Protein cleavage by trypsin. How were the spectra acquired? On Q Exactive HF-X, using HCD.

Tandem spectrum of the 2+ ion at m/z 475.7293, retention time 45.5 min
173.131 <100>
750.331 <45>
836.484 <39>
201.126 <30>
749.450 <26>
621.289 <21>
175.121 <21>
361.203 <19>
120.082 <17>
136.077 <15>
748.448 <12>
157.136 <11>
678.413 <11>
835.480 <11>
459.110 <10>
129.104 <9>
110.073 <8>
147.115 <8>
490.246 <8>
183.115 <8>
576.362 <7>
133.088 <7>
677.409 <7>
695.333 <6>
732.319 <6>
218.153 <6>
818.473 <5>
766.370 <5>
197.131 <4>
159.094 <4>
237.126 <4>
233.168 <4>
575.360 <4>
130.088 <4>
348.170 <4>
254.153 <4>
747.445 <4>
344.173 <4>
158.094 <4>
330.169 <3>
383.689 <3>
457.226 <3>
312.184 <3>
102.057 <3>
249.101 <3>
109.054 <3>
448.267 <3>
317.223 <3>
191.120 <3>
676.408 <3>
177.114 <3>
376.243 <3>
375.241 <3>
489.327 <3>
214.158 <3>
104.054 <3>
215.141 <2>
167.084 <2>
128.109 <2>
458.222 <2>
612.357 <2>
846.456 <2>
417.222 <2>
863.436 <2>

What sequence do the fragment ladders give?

Taking the precursor at m/z 475.7293 with its charge of 2+, we get a neutral mass of 949.444 Da.

y ions: C-terminus first, starting mass water plus a proton (19.018):
y1 175.121: +156.103 = R
y2 361.203: +186.082 = W
y3 490.246: +129.043 = E
y4 621.289: +131.043 = M
y5 750.331: +129.042 = E
Last y ion to MH+: 200.12 = possibly L/I + S, or T + V (order not shown)

b ladder from the N-terminus, baseline proton = 1.007:
b2 201.126: +200.119 = possibly L/I + S, or T + V (order not shown)
b3 330.169: +129.043 = E

Result: (200.119 Da)EMEWR, incomplete where a mass is shown.

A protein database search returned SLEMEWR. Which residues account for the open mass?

- SL: calculated 200.116, observed 200.119
Peptide mass: 949.433 Da (calculated).

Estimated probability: 0.99
Fragment ions:
175.12,y(1)
361.20,y(2)
490.25,y(3)
621.29,y(4)
750.33,y(5)
201.13,b(2)
330.17,b(3)
158.09,y(1)-NH3
344.17,y(2)-NH3
732.32,y(5)-H2O
183.12,b(2)-H2O
173.13,a(2)
102.06,immonium E
104.05,immonium M
159.09,immonium W